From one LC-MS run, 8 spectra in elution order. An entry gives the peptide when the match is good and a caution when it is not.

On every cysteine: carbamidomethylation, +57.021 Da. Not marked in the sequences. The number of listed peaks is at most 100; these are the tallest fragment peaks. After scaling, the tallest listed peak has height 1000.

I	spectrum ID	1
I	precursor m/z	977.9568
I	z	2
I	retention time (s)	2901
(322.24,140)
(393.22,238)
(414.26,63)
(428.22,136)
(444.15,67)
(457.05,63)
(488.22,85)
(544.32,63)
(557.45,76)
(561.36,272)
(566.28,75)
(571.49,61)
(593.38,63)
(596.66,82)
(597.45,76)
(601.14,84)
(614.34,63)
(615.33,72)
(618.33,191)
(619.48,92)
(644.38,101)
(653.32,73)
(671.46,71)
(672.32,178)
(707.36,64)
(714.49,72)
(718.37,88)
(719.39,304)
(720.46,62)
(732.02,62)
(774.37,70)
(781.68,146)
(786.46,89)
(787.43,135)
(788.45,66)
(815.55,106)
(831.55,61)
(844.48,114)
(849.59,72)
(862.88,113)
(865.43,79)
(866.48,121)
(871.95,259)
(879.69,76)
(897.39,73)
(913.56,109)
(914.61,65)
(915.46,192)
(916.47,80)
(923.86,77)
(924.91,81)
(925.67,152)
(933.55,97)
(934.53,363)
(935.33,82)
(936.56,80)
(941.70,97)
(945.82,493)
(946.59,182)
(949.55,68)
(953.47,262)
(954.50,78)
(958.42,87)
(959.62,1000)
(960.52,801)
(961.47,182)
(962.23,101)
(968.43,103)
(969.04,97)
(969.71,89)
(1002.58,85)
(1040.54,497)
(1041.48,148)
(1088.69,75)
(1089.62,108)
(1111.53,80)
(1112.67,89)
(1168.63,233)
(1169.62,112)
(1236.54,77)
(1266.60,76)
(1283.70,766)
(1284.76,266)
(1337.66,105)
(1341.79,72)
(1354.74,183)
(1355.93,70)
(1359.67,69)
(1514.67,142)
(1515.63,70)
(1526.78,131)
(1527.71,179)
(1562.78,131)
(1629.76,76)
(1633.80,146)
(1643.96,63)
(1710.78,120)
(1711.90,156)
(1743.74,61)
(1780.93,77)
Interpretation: IVLDCAN[Deamidated]GASSM[Oxidation]TGPAAFR
Confidence: very high
Annotation: 322.24 [y2]; 393.22 [y3]; 544.32 [y5-17]; 561.36 [y5]; 618.33 [y6]; 619.48 [y6 13C]; 644.38 [a6]; 672.32 [b6]; 719.39 [y7]; 720.46 [y7 13C]; 787.43 [b7]; 788.45 [b7 13C]; 815.55 [y16^2]; 844.48 [b8]; 866.48 [y8]; 871.95 [y17^2]; 897.39 [b9-18]; 915.46 [b9]; 916.47 [b9 13C]; 953.47 [y9]; 954.50 [y9 13C]; 969.04 [p-18^2]; 1002.58 [b10]; 1040.54 [y10]; 1041.48 [y10 13C]; 1089.62 [b11]; 1111.53 [y11]; 1168.63 [y12]; 1169.62 [y12 13C]; 1236.54 [b12]; 1266.60 [y13-17]; 1283.70 [y13]; 1284.76 [y13 13C]; 1337.66 [b13 or y14-17]; 1354.74 [y14]; 1355.93 [y14 13C]; 1514.67 [y15]; 1515.63 [y15 13C]; 1562.78 [b16]; 1629.76 [y16]; 1633.80 [b17]; 1780.93 [b18]

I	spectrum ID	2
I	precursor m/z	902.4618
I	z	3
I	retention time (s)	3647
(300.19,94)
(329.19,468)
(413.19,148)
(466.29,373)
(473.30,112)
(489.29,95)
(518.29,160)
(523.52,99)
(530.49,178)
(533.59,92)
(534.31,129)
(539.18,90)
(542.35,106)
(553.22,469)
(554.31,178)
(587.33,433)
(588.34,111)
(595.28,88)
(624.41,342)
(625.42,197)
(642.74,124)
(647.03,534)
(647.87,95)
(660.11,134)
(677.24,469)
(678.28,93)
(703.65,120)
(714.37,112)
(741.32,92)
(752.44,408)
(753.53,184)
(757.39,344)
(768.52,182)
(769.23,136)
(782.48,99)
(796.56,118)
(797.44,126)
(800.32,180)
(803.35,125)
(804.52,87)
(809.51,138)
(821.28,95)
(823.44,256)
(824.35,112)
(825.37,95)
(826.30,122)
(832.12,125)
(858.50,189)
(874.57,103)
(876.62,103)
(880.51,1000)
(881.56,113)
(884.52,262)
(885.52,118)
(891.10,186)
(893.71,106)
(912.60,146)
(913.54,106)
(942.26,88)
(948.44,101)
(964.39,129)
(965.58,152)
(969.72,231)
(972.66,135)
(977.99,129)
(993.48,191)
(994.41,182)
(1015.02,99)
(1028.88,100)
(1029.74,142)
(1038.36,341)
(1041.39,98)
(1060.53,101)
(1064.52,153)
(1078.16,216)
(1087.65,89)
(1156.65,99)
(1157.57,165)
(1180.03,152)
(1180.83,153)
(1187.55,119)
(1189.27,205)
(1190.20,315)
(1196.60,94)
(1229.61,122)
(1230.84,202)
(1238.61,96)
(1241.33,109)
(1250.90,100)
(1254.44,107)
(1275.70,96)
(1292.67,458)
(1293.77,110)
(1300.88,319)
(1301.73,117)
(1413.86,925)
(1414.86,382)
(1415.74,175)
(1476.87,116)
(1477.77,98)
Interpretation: LIGSFLHGSMAN[Deamidated]ALPMALGAQASHPGR
Confidence: very high
Annotation: 329.19 [y3]; 466.29 [y4]; 518.29 [b5]; 553.22 [y5]; 554.31 [y5 13C]; 624.41 [y6]; 647.03 [y13^2]; 703.65 [y14^2]; 752.44 [y7]; 753.53 [y7 13C]; 768.52 [b7]; 796.56 [y16^2]; 823.44 [y8]; 824.35 [y8 13C]; 832.12 [y17^2]; 880.51 [y9]; 881.56 [y9 13C]; 884.52 [a9]; 912.60 [b9]; 942.26 [b19^2]; 969.72 [y20^2]; 977.99 [b20^2]; 993.48 [y10]; 1038.36 [y21^2]; 1064.52 [y11]; 1189.27 [b24^2]; 1229.61 [b12]; 1292.67 [y13]; 1293.77 [y13 13C]; 1413.86 [b14]; 1414.86 [b14 13C]; 1476.87 [y15]; 1477.77 [y15 13C]

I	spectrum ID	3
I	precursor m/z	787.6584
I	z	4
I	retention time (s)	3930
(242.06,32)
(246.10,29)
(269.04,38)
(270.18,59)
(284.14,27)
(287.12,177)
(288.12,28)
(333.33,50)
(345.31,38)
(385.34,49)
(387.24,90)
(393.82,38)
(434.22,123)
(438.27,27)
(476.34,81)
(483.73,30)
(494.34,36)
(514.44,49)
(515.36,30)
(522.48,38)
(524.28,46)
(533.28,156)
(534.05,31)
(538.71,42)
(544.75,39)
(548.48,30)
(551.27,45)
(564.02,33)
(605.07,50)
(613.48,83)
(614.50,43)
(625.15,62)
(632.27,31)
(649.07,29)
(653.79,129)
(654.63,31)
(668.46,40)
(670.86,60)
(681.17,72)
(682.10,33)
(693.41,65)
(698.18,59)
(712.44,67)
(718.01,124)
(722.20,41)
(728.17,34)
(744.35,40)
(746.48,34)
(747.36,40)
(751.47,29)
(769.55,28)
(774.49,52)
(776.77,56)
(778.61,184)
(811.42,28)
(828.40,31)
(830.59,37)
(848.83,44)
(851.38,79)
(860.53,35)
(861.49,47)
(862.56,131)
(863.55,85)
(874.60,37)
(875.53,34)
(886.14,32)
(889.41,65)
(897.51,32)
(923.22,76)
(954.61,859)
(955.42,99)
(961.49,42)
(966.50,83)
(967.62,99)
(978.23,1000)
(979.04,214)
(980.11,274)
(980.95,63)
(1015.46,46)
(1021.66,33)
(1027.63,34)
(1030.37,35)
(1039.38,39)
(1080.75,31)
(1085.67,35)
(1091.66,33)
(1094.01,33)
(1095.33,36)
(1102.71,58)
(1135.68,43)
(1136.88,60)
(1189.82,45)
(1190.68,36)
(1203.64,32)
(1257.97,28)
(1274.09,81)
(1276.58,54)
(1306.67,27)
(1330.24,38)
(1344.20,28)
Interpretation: SQAPVLAIASHIPSVQIGANYFQETHPDR selected as M+1
Confidence: high
Annotation: 287.12 [b3]; 387.24 [y3]; 524.28 [y4]; 625.15 [y5]; 653.79 [y10^2 or y17^3]; 718.01 [y12^2]; 954.61 [y26^3]; 978.23 [b20^2]; 980.11 [y17^2]; 1306.67 [y10]

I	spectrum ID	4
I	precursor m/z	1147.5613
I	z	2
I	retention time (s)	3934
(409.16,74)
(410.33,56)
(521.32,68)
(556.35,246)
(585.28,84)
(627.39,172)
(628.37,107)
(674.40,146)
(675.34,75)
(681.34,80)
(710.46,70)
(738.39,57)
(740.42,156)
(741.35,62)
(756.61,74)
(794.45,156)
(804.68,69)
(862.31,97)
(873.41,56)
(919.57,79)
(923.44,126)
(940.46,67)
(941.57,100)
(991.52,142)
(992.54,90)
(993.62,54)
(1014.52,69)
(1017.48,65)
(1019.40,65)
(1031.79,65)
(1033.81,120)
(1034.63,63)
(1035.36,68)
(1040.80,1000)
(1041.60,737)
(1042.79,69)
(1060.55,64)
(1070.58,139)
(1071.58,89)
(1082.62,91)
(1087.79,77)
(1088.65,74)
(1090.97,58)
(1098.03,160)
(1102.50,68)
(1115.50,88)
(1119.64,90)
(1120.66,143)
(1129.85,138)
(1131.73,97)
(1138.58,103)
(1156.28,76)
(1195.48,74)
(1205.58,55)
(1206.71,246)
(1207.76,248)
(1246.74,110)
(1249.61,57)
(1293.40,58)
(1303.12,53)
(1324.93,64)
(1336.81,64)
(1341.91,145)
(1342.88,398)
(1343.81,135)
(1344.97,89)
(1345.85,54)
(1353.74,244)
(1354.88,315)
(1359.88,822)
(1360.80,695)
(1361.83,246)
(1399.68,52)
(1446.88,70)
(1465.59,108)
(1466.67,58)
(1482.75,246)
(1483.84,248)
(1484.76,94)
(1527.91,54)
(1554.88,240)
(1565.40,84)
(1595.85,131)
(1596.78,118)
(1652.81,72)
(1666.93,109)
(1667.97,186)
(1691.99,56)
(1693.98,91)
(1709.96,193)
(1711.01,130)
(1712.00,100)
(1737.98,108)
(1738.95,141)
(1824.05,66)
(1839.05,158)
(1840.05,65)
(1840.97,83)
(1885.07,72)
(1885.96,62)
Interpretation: N[Deamidated]LNIENLEFSQNHIAFFDK
Confidence: low
Competing matches: NLN[Deamidated]IENLEFSQNHIAFFDK (very low)
Too few site-determining ions to place the modification firmly.
Annotation (top candidate): 409.16 [y3]; 556.35 [y4]; 585.28 [b5]; 627.39 [y5]; 681.34 [b6-18]; 740.42 [y6]; 741.35 [y6 13C]; 794.45 [b7-18]; 923.44 [b8-18]; 941.57 [b8]; 991.52 [y8]; 992.54 [y8 13C]; 1033.81 [y17^2]; 1060.55 [a9]; 1070.58 [b9-18]; 1088.65 [b9]; 1119.64 [y9]; 1138.58 [p-18^2]; 1206.71 [y10]; 1353.74 [y11]; 1399.68 [b12-18]; 1482.75 [y12]; 1483.84 [y12 13C]; 1554.88 [b13]; 1595.85 [y13]; 1596.78 [y13 13C]; 1667.97 [b14]; 1691.99 [y14-18]; 1709.96 [y14]; 1711.01 [y14 13C]; 1738.95 [b15]; 1839.05 [y15]; 1840.05 [y15 13C]; 1885.96 [b16]

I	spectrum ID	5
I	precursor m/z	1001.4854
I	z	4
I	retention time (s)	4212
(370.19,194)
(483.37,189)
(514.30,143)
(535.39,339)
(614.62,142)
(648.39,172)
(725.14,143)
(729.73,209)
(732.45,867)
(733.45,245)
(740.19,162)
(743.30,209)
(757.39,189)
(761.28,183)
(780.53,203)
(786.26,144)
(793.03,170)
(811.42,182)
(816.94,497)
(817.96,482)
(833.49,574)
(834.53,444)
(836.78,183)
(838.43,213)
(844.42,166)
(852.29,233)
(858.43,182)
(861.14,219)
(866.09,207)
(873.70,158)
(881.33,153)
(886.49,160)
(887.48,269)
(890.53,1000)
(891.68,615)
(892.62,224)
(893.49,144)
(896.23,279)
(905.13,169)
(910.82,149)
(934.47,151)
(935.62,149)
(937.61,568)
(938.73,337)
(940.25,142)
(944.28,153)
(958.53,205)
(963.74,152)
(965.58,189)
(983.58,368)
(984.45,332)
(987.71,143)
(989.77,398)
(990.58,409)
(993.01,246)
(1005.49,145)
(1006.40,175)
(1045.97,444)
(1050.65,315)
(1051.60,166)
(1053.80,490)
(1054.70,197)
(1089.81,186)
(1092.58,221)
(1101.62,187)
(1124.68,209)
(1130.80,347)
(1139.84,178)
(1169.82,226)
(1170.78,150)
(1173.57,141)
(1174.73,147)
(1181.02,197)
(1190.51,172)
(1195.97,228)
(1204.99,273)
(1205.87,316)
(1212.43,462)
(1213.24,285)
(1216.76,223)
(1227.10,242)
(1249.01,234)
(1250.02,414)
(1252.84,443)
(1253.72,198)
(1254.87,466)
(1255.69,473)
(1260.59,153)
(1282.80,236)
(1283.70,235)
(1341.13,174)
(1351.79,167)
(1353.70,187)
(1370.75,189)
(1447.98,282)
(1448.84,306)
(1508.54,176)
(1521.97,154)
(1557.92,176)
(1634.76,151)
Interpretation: LQQIMDDIHDNCIQTADLYGHPGDYVVGAN[Deamidated]IAGFIK
Confidence: moderate
Annotation: 370.19 [b3]; 483.37 [b4]; 535.39 [y5]; 648.39 [y6]; 834.53 [y8]; 844.42 [b7]; 940.25 [y18^2]; 990.58 [y10]; 1089.81 [y21^2 or y11]; 1130.80 [y31^3]; 1252.84 [y12]; 1253.72 [y12 13C]; 1254.87 [y34^3]; 1448.84 [b25-18^2]; 1521.97 [y15]

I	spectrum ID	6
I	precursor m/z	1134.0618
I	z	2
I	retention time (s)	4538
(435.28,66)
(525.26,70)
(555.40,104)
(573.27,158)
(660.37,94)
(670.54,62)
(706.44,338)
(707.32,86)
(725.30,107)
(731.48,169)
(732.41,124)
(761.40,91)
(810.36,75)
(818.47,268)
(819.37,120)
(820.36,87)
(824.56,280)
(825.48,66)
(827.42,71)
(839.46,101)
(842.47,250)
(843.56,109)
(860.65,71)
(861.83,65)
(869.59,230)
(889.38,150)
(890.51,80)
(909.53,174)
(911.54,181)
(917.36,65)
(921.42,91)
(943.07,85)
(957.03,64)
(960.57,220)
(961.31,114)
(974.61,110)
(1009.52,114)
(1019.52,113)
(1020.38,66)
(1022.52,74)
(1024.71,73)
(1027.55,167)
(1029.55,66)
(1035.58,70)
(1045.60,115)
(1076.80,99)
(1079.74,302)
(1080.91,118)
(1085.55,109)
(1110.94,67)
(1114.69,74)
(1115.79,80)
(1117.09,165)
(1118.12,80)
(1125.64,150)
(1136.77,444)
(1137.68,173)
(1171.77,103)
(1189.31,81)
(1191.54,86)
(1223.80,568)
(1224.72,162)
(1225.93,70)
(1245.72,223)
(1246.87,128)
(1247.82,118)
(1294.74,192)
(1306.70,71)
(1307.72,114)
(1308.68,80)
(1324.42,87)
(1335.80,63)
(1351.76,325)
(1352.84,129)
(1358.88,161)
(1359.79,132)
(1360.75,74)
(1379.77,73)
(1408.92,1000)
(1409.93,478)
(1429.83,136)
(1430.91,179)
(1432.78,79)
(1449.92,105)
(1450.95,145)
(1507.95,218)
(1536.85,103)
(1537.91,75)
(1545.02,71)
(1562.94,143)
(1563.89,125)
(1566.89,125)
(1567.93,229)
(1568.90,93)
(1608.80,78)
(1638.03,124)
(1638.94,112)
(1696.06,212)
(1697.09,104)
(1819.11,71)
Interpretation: DN[Deamidated]SGAAIAHAITALAASPALCDR
Confidence: moderate
Annotation: 706.44 [y14-18^2]; 731.48 [y6]; 818.47 [y7]; 819.37 [y7 13C]; 889.38 [y8]; 890.51 [y8 13C]; 909.53 [b10]; 911.54 [y18^2]; 960.57 [y9]; 1022.52 [b11]; 1076.80 [y22^2]; 1245.72 [y12]; 1246.87 [y12 13C]; 1307.72 [b14]; 1308.68 [b14 13C]; 1358.88 [y13]; 1359.79 [y13 13C]; 1429.83 [y14]; 1432.78 [b16-17]; 1449.92 [b16]; 1536.85 [b17]; 1537.91 [b17 13C]; 1566.89 [y15]; 1638.03 [y16]; 1638.94 [y16 13C]

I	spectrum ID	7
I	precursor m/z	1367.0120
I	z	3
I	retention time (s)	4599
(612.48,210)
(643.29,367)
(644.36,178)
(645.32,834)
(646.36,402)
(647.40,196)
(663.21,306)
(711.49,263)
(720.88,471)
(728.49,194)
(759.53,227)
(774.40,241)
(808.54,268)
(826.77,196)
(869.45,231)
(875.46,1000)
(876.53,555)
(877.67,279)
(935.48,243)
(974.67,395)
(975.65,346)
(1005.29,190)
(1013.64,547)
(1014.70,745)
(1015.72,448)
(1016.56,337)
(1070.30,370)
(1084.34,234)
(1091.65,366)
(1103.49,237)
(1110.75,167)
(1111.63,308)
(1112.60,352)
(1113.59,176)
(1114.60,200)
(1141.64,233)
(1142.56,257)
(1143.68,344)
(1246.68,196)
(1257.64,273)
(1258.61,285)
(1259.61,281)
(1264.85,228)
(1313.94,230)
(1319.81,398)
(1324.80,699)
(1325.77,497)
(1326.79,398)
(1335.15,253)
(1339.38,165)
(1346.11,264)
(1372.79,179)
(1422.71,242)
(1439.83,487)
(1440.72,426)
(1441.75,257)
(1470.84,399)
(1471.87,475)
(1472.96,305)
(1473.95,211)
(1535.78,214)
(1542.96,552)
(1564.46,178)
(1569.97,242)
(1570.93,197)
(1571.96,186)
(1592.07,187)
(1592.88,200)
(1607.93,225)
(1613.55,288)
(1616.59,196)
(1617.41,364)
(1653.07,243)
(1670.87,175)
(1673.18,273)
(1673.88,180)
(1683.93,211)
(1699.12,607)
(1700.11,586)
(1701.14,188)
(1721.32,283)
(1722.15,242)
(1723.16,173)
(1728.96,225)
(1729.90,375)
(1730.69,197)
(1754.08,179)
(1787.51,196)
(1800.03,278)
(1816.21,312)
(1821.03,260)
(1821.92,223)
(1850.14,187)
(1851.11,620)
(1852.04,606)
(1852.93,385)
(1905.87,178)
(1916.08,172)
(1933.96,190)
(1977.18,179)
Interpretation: AKAEAGDLLFGNMDTWVLWNLTGGVN[Deamidated]GGVHVTEPTNASR
Confidence: moderate
Annotation: 643.29 [b7]; 644.36 [b7 13C]; 645.32 [y6]; 646.36 [y6 13C]; 663.21 [y13^2]; 728.49 [a8]; 774.40 [y7]; 869.45 [b9]; 875.46 [y8]; 876.53 [y8 13C]; 974.67 [y9]; 1084.34 [y21^2]; 1111.63 [y10]; 1324.80 [y13]; 1325.77 [y13 13C]; 1422.71 [y14-17]; 1439.83 [y14]; 1440.72 [y14 13C]; 1653.07 [y17]; 1728.96 [y32^2]; 1754.08 [y18]; 1916.08 [b18-17]

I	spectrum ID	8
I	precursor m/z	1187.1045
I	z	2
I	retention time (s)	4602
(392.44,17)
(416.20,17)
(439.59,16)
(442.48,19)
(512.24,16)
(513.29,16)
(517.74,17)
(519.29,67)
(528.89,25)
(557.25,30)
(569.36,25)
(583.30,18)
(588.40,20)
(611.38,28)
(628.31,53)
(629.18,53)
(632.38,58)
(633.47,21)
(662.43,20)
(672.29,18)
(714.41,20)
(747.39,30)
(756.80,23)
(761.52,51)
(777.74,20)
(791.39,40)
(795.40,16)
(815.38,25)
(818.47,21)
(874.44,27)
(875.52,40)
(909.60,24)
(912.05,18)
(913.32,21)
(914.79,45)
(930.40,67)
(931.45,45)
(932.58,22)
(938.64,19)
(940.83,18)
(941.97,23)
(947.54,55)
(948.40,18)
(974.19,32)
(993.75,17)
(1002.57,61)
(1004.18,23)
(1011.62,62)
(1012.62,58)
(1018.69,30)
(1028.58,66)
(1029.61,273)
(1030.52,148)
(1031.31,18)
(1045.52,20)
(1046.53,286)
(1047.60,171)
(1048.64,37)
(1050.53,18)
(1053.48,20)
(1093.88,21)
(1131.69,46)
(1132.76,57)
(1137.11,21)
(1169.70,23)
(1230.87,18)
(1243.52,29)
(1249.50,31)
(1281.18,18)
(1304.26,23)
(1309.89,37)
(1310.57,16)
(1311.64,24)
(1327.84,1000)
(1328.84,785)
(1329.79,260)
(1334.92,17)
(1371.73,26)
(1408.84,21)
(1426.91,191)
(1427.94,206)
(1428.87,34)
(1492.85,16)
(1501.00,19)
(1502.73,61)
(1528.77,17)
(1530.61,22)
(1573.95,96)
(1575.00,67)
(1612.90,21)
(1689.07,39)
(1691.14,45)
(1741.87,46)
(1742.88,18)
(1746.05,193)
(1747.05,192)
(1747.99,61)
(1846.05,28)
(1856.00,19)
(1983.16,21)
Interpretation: ADLN[Deamidated]NVGDFVPVEQLEIQFPK
Confidence: low
Competing matches: ADLNN[Deamidated]VGDFVPVEQLEIQFPK (very low)
Too few site-determining ions to place the modification firmly.
Annotation (top candidate): 512.24 [b5-17]; 519.29 [y4]; 611.38 [b6-17]; 628.31 [b6]; 632.38 [y5]; 633.47 [y5 13C]; 761.52 [y6]; 874.44 [y7]; 930.40 [b9-17]; 931.45 [b9-17 13C]; 947.54 [b9]; 948.40 [b9 13C]; 1002.57 [y8]; 1028.58 [b10-18]; 1029.61 [b10-17]; 1030.52 [b10-17 13C]; 1046.53 [b10]; 1047.60 [b10 13C]; 1131.69 [y9]; 1309.89 [y11-18]; 1327.84 [y11]; 1328.84 [y11 13C]; 1371.73 [b13]; 1408.84 [y12-18]; 1426.91 [y12]; 1427.94 [y12 13C]; 1573.95 [y13]; 1575.00 [y13 13C]; 1612.90 [b15]; 1689.07 [y14]; 1741.87 [b16]; 1742.88 [b16 13C]; 1746.05 [y15]; 1747.05 [y15 13C]; 1983.16 [b18]

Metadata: organism=Cutibacterium granulosum DSM 20700. The peptides come from proteins digested with trypsin. Fragmentation was carried out by CID, with Orbitrap Fusion Lumos as the instrument. Fragments were measured at unit resolution, so match them within 0.5 m/z.